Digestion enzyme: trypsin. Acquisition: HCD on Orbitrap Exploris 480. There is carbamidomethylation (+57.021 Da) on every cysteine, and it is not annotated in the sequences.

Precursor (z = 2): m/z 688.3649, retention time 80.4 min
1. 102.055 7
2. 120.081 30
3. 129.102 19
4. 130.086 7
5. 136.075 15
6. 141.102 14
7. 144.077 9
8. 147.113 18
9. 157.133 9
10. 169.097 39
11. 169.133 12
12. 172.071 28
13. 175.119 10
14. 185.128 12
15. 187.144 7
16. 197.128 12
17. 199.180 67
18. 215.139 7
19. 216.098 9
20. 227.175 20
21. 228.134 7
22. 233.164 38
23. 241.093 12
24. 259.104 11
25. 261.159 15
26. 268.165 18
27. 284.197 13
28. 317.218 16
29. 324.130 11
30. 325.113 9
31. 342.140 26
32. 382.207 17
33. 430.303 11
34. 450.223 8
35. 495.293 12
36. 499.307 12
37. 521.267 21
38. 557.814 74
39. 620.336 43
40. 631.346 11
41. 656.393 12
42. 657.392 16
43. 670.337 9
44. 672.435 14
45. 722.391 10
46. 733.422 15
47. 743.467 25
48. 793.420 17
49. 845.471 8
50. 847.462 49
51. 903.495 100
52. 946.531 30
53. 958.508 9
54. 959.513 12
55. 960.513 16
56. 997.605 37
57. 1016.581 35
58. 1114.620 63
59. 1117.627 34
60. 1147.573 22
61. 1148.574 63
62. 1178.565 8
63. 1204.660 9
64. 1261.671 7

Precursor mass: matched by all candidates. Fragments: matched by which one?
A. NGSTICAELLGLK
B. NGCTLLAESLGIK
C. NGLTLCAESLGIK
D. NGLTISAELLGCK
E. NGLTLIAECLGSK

Candidate A.

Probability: 99%
Peaks accounted for: 102.055 (imm. E); 129.102 (y1-H2O); 130.086 (y1-NH3); 144.077 (a2); 147.113 (y1); 172.071 (b2); 241.093 (b3-H2O); 259.104 (b3); 284.197 (int(LLG)); 317.218 (y3); 342.140 (b4-H2O); 430.303 (y4); 631.346 (y12 2+); 672.435 (y6); 743.467 (y7); 903.495 (y8); 1016.581 (y9); 1117.627 (y10); 1204.660 (y11); 1261.671 (y12)
Probably co-isolated: IFPAVNIVASSTR/2 at m/z 687.89, with 175.119 (y1); 261.159 (b2); 521.267 (y5); 620.336 (y6); 733.422 (y7); 847.462 (y8); 946.531 (y9); 1114.620 (y11)